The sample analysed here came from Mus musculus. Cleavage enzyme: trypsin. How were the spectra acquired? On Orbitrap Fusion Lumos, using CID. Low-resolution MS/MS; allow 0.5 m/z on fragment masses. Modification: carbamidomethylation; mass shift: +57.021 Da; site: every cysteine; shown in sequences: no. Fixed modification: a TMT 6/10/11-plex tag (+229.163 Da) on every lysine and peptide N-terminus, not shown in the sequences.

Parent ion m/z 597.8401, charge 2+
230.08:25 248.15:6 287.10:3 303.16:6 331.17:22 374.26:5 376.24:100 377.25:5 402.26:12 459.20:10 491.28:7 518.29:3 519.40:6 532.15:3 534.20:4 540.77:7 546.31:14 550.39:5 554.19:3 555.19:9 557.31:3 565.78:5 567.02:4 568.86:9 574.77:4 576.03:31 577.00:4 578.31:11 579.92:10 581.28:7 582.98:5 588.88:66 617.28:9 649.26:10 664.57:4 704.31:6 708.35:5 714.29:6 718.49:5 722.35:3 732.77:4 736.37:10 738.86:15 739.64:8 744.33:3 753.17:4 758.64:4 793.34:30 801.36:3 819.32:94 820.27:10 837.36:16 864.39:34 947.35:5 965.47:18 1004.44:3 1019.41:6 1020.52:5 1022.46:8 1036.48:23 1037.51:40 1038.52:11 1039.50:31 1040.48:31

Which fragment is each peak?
{"y1": 376.24, "b7": 819.32, "prec-H2O^2+": 588.88, "y7": 864.39, "y6": 793.34, "b1": 331.17, "b4": 546.31, "b2": 402.26, "y3": 578.31, "b3": 459.20, "y4": 649.26, "b7 isotope": 820.27, "y5": 736.37, "b5": 617.28, "y2": 491.28, "a1": 303.16, "b6": 704.31, "a2": 374.26, "y1 isotope": 377.25, "b7-H2O": 801.36, "a4": 518.29}

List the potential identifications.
{"TAGSASDK": 0.99}